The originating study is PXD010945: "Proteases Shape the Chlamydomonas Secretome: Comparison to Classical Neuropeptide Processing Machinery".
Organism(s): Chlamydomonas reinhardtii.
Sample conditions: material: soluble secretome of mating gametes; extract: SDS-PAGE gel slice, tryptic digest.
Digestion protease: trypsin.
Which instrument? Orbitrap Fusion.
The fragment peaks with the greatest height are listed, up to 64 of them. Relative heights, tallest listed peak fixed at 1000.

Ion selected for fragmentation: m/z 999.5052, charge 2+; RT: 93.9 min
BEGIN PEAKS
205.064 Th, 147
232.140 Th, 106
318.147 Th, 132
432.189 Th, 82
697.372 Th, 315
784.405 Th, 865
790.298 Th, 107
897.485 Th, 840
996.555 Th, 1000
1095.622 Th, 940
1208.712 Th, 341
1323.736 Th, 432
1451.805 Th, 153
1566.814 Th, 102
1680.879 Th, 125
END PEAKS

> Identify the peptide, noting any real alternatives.
M(+15.99)GLNDQDIVVLSGGHTLGR, 99%

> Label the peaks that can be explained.
232.140 y2; 697.372 y7; 784.405 y8; 897.485 y9; 996.555 y10; 1095.622 y11; 1208.712 y12; 1323.736 y13; 1451.805 y14; 1566.814 y15; 1680.879 y16; 205.064 b2; 318.147 b3; 432.189 b4; 790.298 b7

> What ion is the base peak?
The ion at m/z 996.555 is y10, corresponding to the last 10 residues (VLSGGHTLGR), charge 1+.

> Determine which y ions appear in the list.
y2, y7, y8, y9, y10, y11, y12, y13, y14, y15 and y16.